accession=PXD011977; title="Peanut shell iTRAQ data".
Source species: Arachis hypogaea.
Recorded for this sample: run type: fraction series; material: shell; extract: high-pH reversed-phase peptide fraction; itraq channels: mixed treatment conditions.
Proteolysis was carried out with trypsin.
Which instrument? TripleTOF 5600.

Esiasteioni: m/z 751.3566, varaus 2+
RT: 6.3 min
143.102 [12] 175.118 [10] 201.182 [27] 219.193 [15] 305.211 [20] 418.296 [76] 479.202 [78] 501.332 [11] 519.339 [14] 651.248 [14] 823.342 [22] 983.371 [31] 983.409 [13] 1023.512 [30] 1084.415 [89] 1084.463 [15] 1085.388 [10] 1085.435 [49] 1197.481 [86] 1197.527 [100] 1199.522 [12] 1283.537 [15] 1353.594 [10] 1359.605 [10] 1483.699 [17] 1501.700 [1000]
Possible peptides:
- (+304.21)-LTC(+57.02)ATGDC(+57.02)SGR: very high
Modifications: an iTRAQ 8-plex tag on the N-terminus, carbamidomethylation on C3 and carbamidomethylation on C8; Calculated monoisotopic mass: 1500.6968 Da; Bonds covered: 6 of 10; Precursor neutral mass: 1500.699 Da
Peak identities: 1501.700 [prec]; 1084.415 [y10]; 479.202 [y4]; 418.296 [b1]; 983.371 [y9]; 1023.512 [b7]; 823.342 [y8]; 305.211 [whole tag]; 519.339 [b2]; 651.248 [y6]; 501.332 [b2-H2O]; 175.118 [y1]